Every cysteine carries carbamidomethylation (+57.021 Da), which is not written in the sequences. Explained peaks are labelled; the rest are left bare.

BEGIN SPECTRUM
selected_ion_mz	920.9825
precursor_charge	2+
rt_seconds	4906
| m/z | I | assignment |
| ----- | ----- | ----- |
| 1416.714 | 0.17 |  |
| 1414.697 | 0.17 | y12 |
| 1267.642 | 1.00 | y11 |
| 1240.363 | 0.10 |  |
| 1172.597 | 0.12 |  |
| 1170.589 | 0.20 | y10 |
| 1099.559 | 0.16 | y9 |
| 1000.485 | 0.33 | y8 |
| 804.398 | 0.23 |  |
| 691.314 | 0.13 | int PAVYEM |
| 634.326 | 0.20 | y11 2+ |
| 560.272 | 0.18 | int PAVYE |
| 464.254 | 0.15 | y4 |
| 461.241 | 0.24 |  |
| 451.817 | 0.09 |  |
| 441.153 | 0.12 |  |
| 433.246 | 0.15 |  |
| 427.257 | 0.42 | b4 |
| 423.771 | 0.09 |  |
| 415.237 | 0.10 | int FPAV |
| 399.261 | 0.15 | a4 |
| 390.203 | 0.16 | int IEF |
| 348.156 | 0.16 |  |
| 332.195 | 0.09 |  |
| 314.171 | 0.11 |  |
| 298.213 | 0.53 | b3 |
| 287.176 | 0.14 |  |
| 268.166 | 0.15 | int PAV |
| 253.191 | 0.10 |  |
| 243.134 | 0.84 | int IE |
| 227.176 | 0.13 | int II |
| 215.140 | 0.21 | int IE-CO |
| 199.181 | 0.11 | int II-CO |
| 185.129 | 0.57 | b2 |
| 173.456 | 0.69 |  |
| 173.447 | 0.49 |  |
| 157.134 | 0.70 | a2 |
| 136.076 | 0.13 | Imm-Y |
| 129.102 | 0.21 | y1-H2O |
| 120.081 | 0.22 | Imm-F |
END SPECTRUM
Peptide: AIIEFPAVYEMLSVMK (high)
Modified residues: none
Monoisotopic mass: 1839.9515 Da
Precursor error: -0.6 ppm
Cleavages seen: 8 of 15
Neutral mass: 1839.950 Da

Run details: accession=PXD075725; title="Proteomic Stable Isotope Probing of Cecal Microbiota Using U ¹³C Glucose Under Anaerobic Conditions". Sample conditions: organism: mouse cecal microbiota; treatment: 100% U-13C glucose labelling; medium: deoxygenated M9 medium with 0.3 g/L sodium thioglycolate; setting: anaerobic incubation. Proteolytic enzyme: trypsin. Instrument and fragmentation method: Orbitrap Fusion Lumos, HCD.